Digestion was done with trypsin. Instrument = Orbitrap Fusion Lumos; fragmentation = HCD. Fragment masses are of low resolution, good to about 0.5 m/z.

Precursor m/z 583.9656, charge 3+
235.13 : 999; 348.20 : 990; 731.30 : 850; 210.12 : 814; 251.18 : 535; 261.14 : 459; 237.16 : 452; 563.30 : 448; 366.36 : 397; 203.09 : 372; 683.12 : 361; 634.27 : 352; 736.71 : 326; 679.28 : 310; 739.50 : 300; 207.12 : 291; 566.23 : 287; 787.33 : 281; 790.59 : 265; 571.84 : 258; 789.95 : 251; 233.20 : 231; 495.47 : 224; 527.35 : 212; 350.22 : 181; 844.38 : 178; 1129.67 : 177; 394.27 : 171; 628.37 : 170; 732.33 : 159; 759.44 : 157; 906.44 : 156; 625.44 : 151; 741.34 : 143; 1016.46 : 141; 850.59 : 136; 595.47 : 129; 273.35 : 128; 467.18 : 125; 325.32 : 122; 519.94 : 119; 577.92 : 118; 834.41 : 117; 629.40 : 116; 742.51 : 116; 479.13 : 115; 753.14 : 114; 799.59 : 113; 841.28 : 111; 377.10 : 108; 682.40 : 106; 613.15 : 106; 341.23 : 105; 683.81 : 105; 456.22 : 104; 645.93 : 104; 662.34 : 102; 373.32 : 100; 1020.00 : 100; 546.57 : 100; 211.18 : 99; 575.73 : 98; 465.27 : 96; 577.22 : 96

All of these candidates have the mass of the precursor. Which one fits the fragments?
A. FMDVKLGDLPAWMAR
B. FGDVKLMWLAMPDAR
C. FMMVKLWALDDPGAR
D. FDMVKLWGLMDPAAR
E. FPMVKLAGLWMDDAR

A, FMDVKLGDLPAWMAR.

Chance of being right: 0.99
Interpreted peaks:
| m/z | ion |
|---|---|
| 377.10 | y3 |
| 563.30 | y4 |
| 634.27 | y5 |
| 731.30 | y6 |
| 844.38 | y7 |
| 1016.46 | y9 |
| 1129.67 | y10 |
| 679.28 | y12++ |
| 736.71 | y13++ |
| 394.27 | b3 |
| 906.44 | b8 |
| 753.14 | b13++ |
| 261.14 | b2-H2O |
| 251.18 | a2 |
| 366.36 | y6++ or a3 |
| 732.33 | y6 isotope |